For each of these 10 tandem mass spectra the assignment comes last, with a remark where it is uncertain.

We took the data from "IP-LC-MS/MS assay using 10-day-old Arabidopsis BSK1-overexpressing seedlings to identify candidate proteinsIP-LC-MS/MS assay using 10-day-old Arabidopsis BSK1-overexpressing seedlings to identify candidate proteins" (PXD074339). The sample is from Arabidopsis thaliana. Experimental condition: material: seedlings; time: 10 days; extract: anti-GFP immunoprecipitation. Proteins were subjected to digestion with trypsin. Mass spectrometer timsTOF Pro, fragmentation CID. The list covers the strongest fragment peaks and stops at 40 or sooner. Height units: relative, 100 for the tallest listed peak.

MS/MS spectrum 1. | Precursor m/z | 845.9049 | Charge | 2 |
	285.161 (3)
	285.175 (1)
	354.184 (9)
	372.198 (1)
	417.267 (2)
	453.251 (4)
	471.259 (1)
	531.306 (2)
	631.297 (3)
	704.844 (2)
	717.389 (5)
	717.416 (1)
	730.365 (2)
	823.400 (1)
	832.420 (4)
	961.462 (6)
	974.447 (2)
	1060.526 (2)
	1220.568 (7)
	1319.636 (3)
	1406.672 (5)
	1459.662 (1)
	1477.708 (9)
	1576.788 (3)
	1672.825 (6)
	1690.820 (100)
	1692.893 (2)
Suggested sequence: [Carbamidomethyl]-GVASVC[Carbamidomethyl]VEDWNNRK
How sure: moderate, 75%
Runners-up: -
Annotated peaks:
m/z 285.161: b3
m/z 354.184: b4-18
m/z 372.198: b4
m/z 417.267: y3
m/z 453.251: b5-18
m/z 471.259: b5
m/z 531.306: y4
m/z 631.297: b6
m/z 717.389: y5
m/z 730.365: b7
m/z 832.420: y6
m/z 961.462: y7
m/z 974.447: b9
m/z 1060.526: y8
m/z 1220.568: y9
m/z 1319.636: y10
m/z 1406.672: y11
m/z 1477.708: y12
m/z 1576.788: y13
m/z 1690.820: parent

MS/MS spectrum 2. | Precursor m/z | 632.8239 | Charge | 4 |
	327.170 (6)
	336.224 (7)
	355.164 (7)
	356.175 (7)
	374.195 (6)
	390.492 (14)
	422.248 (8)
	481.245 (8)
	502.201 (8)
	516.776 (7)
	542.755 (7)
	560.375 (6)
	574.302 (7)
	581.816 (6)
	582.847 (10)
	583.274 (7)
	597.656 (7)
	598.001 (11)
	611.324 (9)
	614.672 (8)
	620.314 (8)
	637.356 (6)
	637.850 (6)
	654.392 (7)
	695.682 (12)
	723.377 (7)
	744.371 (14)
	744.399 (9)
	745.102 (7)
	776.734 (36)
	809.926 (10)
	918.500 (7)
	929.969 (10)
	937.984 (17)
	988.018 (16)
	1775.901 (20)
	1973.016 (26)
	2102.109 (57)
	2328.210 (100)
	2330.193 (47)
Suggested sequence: SIPEGAVVC[Carbamidomethyl]NVEH[Carbamidomethyl]HVGDRGVLAR
How sure: very weak, 20%
Runners-up: SIPEGAVVC[Carbamidomethyl]NVEHH[Carbamidomethyl]VGDRGVLAR - very weak, 20%
The site of the modification is ambiguous.
Annotated peaks (best match):
m/z 336.224: y6^2+
m/z 355.164: int(PEGA)
m/z 422.248: y8^2+
m/z 637.356: y11^2+
m/z 744.371: y20^3+
m/z 776.734: y21^3+
m/z 937.984: y16^2+
m/z 1775.901: y15
m/z 2102.109: y19
m/z 2328.210: y21

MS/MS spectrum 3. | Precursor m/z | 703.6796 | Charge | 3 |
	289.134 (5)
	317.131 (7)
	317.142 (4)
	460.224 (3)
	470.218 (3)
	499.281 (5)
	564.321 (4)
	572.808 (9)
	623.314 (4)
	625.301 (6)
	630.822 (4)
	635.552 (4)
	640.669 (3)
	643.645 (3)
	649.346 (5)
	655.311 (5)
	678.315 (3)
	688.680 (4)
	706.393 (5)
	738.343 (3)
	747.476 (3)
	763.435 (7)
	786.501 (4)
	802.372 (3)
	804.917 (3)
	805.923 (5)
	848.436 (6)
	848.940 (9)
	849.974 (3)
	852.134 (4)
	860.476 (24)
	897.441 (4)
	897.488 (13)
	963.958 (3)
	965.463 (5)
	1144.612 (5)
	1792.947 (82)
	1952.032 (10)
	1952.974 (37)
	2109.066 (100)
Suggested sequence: [Carbamidomethyl]-VC[Carbamidomethyl]PSHVLDFHPGDAFVVR
How sure: weak, 40%
Runners-up: -
Annotated peaks:
m/z 289.134: a2
m/z 317.131: b2
m/z 572.808: y10^2+
m/z 625.301: b10^2+
m/z 706.393: y6
m/z 804.917: y14^2+
m/z 848.436: y15^2+
m/z 848.940: y15^2+ 13C
m/z 860.476: y8
m/z 965.463: b8
m/z 1144.612: y10
m/z 1792.947: y16
m/z 1952.974: y17
m/z 2109.066: parent

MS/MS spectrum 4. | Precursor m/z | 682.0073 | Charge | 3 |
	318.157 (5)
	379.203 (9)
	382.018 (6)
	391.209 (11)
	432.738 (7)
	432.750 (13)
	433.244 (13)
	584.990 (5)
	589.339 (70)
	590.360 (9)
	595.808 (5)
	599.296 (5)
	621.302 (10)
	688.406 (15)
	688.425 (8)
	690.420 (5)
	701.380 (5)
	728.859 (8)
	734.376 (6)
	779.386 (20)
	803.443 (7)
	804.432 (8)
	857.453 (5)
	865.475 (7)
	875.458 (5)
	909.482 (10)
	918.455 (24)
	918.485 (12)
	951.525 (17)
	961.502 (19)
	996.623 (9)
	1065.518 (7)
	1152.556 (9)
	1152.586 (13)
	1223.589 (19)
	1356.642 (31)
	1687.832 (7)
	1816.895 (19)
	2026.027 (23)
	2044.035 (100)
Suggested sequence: NIKHN[Deamidated]GNISFDDVTEIAR
How sure: weak, 55%
Runners-up: N[Deamidated]IKHNGNISFDDVTEIAR - very weak, 15%; NIKHNGN[Deamidated]ISFDDVTEIAR - very weak, 10%
The site of the modification is ambiguous.
Annotated peaks (best match):
m/z 589.339: y5
m/z 621.302: b11^2+
m/z 688.406: y6
m/z 779.386: b7
m/z 803.443: y7
m/z 875.458: b8-17
m/z 918.455: y8
m/z 961.502: b9-18
m/z 1065.518: y9
m/z 1152.556: y10
m/z 1223.589: b11-18
m/z 1356.642: b12
m/z 1816.895: y16
m/z 2044.035: parent

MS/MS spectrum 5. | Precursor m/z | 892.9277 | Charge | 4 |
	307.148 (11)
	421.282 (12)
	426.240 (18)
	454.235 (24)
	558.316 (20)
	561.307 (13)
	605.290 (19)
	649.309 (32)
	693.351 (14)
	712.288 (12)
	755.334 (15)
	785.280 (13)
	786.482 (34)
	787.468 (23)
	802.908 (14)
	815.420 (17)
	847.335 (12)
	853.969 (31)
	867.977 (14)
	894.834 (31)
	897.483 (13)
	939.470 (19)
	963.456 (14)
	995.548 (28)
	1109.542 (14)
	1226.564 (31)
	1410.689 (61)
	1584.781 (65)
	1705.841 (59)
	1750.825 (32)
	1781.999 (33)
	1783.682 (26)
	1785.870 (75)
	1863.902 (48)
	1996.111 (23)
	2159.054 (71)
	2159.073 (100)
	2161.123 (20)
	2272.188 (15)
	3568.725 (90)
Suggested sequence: SH[Carbamidomethyl]C[Carbamidomethyl]IAEVEKDAIPENLPPLTADFAEDKDVC[Carbamidomethyl]K
How sure: very weak, 25%
Runners-up: SHC[Carbamidomethyl]IAE[Carbamidomethyl]VEKDAIPENLPPLTADFAEDKDVC[Carbamidomethyl]K - very weak, 10%
The site of the modification is ambiguous.
Annotated peaks (best match):
m/z 307.148: y2
m/z 454.235: int(IPEN)
m/z 649.309: b11^2+
m/z 755.334: b6
m/z 1226.564: b10
m/z 1410.689: b12
m/z 1705.841: y15
m/z 1750.825: b15
m/z 1863.902: b16
m/z 2159.054: y19
m/z 2272.188: b20
m/z 3568.725: parent

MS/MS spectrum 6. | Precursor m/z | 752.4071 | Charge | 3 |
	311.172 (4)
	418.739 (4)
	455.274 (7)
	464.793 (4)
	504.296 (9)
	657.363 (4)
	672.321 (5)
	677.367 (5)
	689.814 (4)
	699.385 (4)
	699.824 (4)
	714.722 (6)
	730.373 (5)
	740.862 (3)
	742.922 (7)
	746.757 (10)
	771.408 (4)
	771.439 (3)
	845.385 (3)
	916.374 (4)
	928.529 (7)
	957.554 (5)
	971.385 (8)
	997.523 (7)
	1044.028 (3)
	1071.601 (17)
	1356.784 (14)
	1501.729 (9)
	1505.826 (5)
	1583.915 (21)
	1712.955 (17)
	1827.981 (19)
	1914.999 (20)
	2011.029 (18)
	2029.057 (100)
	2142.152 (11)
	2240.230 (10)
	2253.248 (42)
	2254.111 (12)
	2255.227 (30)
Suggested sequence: IINSDEVQSVVNPIKDGSK[Carbamidomethyl]R
How sure: moderate, 70%
Runners-up: -
Annotated peaks:
m/z 504.296: y4
m/z 672.321: b6
m/z 714.722: y19^3+
m/z 742.922: y13^2+
m/z 771.408: b7
m/z 957.554: y8
m/z 1071.601: y9
m/z 1356.784: y12
m/z 1583.915: y14
m/z 1712.955: y15
m/z 1827.981: y16
m/z 1914.999: y17
m/z 2011.029: y18-18
m/z 2029.057: y18
m/z 2142.152: y19
m/z 2255.227: parent

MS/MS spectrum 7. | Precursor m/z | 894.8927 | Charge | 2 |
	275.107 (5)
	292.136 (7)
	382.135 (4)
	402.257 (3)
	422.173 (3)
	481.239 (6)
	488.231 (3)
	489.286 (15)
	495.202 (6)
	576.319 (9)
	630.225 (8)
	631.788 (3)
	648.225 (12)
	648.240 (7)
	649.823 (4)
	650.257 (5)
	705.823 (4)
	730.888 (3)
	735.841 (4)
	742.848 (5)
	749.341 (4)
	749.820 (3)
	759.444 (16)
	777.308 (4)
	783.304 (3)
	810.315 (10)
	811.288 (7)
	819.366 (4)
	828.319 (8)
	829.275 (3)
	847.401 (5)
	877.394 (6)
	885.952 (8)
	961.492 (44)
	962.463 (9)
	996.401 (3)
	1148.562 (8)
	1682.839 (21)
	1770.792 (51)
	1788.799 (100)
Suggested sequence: QYSN[Deamidated]GNYPSNSSSLNR
How sure: moderate, 75%
Runners-up: QYSNGN[Deamidated]YPSNSSSLNR - very weak, 5%
The site of the modification is ambiguous.
Annotated peaks (best match):
m/z 275.107: b2-17
m/z 292.136: b2
m/z 402.257: y3
m/z 481.239: y9^2+
m/z 489.286: y4
m/z 576.319: y5
m/z 648.225: b6-17
m/z 705.823: y13^2+
m/z 749.341: y14^2+
m/z 810.315: b7-18
m/z 811.288: b7-17
m/z 828.319: b7
m/z 847.401: y8-17
m/z 961.492: y9
m/z 1788.799: parent

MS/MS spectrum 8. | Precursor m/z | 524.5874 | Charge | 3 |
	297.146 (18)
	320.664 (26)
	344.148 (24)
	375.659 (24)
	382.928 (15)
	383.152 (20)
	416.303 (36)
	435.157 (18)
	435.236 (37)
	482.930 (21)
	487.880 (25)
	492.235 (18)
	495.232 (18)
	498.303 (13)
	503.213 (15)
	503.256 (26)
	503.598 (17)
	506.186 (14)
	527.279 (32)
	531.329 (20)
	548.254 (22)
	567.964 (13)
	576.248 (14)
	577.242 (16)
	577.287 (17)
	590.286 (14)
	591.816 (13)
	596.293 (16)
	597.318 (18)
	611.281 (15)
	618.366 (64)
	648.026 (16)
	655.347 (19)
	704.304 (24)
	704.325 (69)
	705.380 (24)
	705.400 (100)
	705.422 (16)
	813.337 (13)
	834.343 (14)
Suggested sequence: M[Oxidation]DK[Carbamidomethyl]AGQYSSDLRK
How sure: weak, 60%
Runners-up: [Carbamidomethyl]-M[Oxidation]DKAGQYSSDLRK - very weak, 10%
The site of the modification is ambiguous.
Annotated peaks (best match):
m/z 344.148: b6-17^2+
m/z 416.303: y3
m/z 503.256: parent-64^3+
m/z 527.279: y9^2+
m/z 531.329: y4
m/z 548.254: a5
m/z 576.248: b5
m/z 618.366: y5
m/z 655.347: y11^2+
m/z 704.304: b6
m/z 704.325: b12-18^2+
m/z 705.380: y6

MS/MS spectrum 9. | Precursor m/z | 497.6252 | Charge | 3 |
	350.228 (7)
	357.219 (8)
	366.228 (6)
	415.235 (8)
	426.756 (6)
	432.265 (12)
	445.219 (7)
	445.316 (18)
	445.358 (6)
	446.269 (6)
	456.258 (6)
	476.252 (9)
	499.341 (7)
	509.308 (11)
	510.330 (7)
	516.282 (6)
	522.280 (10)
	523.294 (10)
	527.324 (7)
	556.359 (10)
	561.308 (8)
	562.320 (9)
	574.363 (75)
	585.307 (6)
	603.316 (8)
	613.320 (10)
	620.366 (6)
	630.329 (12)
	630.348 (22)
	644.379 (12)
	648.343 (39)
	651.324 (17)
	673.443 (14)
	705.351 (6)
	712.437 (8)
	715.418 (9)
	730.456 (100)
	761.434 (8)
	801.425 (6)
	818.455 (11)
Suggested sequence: [Carbamidomethyl]-KFVESLGVEKIGK
How sure: weak, 45%
Runners-up: K[Carbamidomethyl]FVESLGVEKIGK - very weak, 25%
The site of the modification is ambiguous.
Annotated peaks (best match):
m/z 357.219: y7-17^2+
m/z 415.235: b3-17
m/z 432.265: b3
m/z 445.316: y4
m/z 556.359: y5-18
m/z 561.308: b4
m/z 574.363: y5
m/z 630.329: b5-18
m/z 644.379: b11^2+
m/z 648.343: b5
m/z 673.443: y6
m/z 712.437: y7-18
m/z 730.456: y7
m/z 761.434: b6
m/z 801.425: b7-17
m/z 818.455: b7

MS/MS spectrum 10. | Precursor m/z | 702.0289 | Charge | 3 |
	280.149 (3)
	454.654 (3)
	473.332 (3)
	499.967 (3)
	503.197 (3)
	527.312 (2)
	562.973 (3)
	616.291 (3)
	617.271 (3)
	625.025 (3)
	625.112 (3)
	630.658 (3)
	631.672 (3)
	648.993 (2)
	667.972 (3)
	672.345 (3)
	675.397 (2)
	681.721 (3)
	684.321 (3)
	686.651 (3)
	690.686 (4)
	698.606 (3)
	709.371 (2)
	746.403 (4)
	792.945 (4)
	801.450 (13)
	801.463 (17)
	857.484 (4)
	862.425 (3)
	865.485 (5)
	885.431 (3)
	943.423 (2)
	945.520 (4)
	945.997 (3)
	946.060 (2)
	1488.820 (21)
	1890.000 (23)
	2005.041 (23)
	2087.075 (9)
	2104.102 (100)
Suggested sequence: VDC[Carbamidomethyl]QLLQHLH[Carbamidomethyl]SENKLGR
How sure: very weak, 15%
Runners-up: VDC[Carbamidomethyl]QLLQH[Carbamidomethyl]LHSENKLGR - very weak, 15%; VDC[Carbamidomethyl]QLLQHLHSE[Carbamidomethyl]NKLGR - very weak, 5%
The site of the modification is ambiguous.
Annotated peaks (best match):
m/z 503.197: b4
m/z 792.945: y13-17^2+
m/z 801.450: y13^2+
m/z 865.485: y14^2+
m/z 1488.820: y12
m/z 1890.000: y15
m/z 2005.041: y16
m/z 2104.102: parent